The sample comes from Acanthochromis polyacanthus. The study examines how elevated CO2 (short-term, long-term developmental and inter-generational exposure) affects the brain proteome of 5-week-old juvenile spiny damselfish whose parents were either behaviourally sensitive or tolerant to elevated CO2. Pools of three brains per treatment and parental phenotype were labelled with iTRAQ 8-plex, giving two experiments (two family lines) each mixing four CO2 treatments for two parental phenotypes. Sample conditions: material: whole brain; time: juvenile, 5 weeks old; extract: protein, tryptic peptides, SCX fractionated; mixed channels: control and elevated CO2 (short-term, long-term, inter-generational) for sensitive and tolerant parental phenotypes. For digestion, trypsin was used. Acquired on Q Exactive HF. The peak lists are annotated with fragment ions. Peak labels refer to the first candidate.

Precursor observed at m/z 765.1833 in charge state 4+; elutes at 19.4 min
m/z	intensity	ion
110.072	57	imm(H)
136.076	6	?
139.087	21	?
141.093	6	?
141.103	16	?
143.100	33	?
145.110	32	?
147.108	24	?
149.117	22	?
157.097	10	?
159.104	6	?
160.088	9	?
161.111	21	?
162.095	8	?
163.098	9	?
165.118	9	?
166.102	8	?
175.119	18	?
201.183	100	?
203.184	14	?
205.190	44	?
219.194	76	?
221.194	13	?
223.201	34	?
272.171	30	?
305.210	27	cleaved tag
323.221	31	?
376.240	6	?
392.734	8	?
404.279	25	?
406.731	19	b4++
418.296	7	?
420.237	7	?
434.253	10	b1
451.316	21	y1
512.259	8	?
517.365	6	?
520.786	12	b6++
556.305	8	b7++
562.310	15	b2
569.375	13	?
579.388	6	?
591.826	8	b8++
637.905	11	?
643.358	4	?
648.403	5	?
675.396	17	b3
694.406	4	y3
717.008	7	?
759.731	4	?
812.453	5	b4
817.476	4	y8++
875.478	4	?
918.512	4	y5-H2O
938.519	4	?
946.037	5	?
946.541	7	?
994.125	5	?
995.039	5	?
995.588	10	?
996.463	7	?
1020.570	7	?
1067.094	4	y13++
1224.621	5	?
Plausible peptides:
#1 (itraq8)-EQIHIDAALEHQK(itraq8)LEDQK(itraq8) [99%]
Calculated monoisotopic mass: 3056.7023 Da | Explained intensity: 22% | Cleavages seen: 11 of 17 | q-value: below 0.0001 | Observed mass: 3056.704 Da | Stretches of unproven order: L9-E10, H11-E15, D16-Q17